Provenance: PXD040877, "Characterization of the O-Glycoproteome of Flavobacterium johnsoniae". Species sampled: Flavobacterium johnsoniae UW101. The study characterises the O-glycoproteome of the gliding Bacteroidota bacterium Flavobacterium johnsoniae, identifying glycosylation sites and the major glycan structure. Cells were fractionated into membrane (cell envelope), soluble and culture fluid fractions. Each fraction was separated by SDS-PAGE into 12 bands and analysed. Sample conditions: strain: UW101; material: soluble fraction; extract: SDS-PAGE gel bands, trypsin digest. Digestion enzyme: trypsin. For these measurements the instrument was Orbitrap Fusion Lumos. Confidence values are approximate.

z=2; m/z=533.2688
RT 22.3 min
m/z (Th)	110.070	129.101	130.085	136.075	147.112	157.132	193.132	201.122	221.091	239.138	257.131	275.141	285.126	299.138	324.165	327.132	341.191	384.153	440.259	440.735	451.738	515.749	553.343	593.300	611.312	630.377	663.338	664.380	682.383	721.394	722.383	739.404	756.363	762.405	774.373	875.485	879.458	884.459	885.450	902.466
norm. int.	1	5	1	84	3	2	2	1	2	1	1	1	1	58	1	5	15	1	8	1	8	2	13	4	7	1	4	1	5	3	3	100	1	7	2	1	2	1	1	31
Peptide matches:
1. YYGELVH[Carbamidomethyl]K	0.90
PTMs: carbamidomethylation on H7; Precursor error: -5.7 ppm; Intensity explained: 89%; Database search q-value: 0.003; Protein: Succinate dehydrogenase (Or fumarate reductase) cytochrome b subunit, b558 family (Fjoh_0677, A5FM53); Residues: 146-153
Peak annotations: 147.112 [y1]; 341.191 [y2]; 440.259 [y3]; 553.343 [y4]; 682.383 [y5]; 739.404 [y6]; 902.466 [y7]; 451.738 [y7++]; 327.132 [b2]; 384.153 [b3]; 129.101 [y1-H2O]; 130.085 [y1-NH3]; 324.165 [y2-NH3]; 664.380 [y5-H2O]; 721.394 [y6-H2O]; 722.383 [y6-NH3]; 884.459 [y7-H2O]; 299.138 [a2]; 221.091 [int. YG]; 110.070 [Imm-H]; 136.075 [Imm-Y]